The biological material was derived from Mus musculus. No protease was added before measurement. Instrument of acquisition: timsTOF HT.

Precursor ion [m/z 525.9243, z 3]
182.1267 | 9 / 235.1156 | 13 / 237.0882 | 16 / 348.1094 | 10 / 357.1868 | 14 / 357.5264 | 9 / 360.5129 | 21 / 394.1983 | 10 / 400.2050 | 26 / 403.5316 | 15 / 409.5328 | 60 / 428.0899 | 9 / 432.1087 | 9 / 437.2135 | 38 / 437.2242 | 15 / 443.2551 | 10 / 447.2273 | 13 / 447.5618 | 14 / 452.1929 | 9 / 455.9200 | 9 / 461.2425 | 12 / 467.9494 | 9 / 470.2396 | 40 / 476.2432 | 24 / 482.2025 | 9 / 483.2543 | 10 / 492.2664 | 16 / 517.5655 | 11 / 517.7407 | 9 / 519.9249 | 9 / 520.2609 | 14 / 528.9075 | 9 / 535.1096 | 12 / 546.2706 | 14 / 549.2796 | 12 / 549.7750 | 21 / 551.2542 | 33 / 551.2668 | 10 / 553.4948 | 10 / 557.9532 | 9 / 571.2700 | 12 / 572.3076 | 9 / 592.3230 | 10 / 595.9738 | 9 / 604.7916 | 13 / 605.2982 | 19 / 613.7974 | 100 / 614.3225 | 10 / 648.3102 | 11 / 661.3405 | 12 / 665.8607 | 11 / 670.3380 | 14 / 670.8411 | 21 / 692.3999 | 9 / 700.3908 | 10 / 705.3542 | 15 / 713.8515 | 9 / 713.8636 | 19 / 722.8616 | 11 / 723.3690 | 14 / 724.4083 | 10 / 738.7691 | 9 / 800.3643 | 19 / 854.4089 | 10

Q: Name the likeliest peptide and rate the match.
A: HAIDNPKPHSELSM
Est. probability: 99%

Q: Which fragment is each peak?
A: y2+ = 237.09, b4+ = 437.21, b8++ = 437.22, prec-H2O+++ = 519.92, prec-H2O+++ M+1 = 520.26, b10++ = 549.28, b5+ = 551.25, b11-H2O++ = 604.79, b11-H2O++ M+1 = 605.30, b11++ = 613.80, b6+ = 648.31, b12-H2O++ = 661.34, b12++ = 670.34, b12++ M+1 = 670.84, b13-NH3++ = 705.35, b13++ = 713.85, y7+ = 800.36

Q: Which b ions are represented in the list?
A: b4, b5, b6, b8, b10, b11, b12 and b13.

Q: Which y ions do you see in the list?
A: y2 and y7.

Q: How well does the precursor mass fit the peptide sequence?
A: The computed m/z is 525.9243; the error is therefore 0.0 ppm.